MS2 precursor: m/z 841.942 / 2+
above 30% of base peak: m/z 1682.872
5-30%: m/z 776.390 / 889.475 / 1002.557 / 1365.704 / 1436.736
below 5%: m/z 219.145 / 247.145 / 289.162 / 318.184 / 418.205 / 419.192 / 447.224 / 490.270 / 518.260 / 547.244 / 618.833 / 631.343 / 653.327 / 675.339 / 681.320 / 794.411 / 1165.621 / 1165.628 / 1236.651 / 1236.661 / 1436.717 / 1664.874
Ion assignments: 289.16 y_3, 418.21 y_4, 547.24 y_5, 675.34 y_6, 776.39 y_7, 889.48 y_8, 1002.56 y_9, 1165.62 y_10, 1236.66 y_11, 618.83 y_11++, 1365.70 y_12, 1436.74 y_13, 247.15 b_2, 318.18 b_3, 447.22 b_4, 518.26 b_5, 681.32 b_6, 794.41 b_7, 490.27 a_5, 653.33 a_6, 1682.87 prec
Likeliest peptide: FVAEAYILTKEEGGR
Confidence: 99%
Chemical formula: C76H119N19O24; Calculated monoisotopic mass: 1681.8675 Da; Matched intensity: 93%; Bonds covered: 11 of 14; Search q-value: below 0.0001; Protein: Elongation factor Tu (tufA, Q99QM0); Location: 307-321; Neutral mass: 1681.869 Da

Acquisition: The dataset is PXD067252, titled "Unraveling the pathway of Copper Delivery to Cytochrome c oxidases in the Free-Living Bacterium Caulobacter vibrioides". In terms of species, the sample is from Caulobacter vibrioides NA1000. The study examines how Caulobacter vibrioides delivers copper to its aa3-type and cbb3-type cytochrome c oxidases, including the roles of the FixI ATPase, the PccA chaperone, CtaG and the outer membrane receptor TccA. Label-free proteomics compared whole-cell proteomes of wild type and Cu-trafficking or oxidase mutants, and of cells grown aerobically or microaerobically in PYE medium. Sample details: strain: NA1000; material: whole cells. Proteins were subjected to digestion with trypsin. Source instrument: timsTOF Pro.